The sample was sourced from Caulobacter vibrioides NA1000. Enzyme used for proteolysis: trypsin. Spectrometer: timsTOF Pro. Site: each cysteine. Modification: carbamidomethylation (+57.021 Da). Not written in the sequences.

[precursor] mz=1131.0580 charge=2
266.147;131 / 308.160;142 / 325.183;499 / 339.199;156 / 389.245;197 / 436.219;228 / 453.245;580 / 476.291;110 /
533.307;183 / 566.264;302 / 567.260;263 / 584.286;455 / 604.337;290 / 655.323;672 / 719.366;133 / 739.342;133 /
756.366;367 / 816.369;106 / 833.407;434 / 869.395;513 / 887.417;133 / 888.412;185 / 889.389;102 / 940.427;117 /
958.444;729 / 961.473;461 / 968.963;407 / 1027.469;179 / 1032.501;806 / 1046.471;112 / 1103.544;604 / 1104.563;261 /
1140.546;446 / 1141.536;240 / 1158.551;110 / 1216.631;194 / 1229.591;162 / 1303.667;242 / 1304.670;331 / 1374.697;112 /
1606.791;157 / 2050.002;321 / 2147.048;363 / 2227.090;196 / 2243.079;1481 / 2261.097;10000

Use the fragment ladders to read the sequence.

Precursor m/z 1131.0580, charge 2+, neutral mass 2260.101 Da.

y fragments, read from the C-terminus, starting with one water and one proton (19.018):
y(n) 389.245: +370.227 = an unassigned stretch
y(n) 476.291: +87.046 = S
y(n) 533.307: +57.016 = G
y(n) 604.337: +71.030 = A
y(n) 719.366: +115.029 = D
y(n) 833.407: +114.041 = N
y(n) 961.473: +128.066 = Q
y(n) 1032.501: +71.028 = A
y(n) 1103.544: +71.043 = A
y(n) 1216.631: +113.087 = L/I
y(n) 1303.667: +87.036 = S
y(n) 1374.697: +71.030 = A
y(n) 1606.791: +232.094 = a mass that would fit M + T
y(n) 2050.002: +443.211 = an unassigned stretch
y(n) 2147.048: +97.046 = P
Delta (MH+ - last y): 114.06 = N

In the b series, reading runs from the N-terminus and begins at a proton (1.007):
b(n) 325.183: +324.176 = an unassigned stretch
b(n) 453.245: +128.062 = Q
b(n) 584.286: +131.041 = M
b(n) 655.323: +71.037 = A
b(n) 756.366: +101.043 = T
b(n) 887.417: +131.051 = M
b(n) 958.444: +71.027 = A
b(n) 1158.551: +200.107 = a mass that would fit L/I + S, or T + V
b(n) 1229.591: +71.040 = A

Joining the ladders at b 325.183 and y 2050.002: 113.07 = L/I

So far the sequence reads NPLQMATMASLAAQNDAGS<gap 370.227>, with masses in place of the unread parts. L stands for leucine or isoleucine, which have the same mass.

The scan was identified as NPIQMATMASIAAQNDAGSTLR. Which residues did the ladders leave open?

TLR accounts for the 370.227 gap (calc. 370.233).
The peptide's calculated mass is 2260.094 Da.

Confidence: 99%
Ions assigned: 308.16 -> b3-NH3, 325.18 -> b3, 389.25 -> y3, 436.22 -> b4-NH3, 453.25 -> b4, 476.29 -> y4, 533.31 -> y5, 567.26 -> b5-NH3, 584.29 -> b5, 604.34 -> y6, 655.32 -> b6, 719.37 -> y7, 739.34 -> b7-NH3, 756.37 -> b7, 816.37 -> y8-NH3, 833.41 -> y8, 869.40 -> b8-H2O, 887.42 -> b8, 940.43 -> b9-H2O, 958.44 -> b9, 961.47 -> y9, 968.96 -> y19^2, 1027.47 -> b10-H2O, 1032.50 -> y10, 1103.54 -> y11, 1140.55 -> b11-H2O, 1141.54 -> b11-NH3, 1158.55 -> b11, 1216.63 -> y12, 1229.59 -> b12, 1303.67 -> y13, 1304.67 -> y13 isotope, 1374.70 -> y14, 1606.79 -> y16, 2050.00 -> y20, 2147.05 -> y21, 2261.10 -> precursor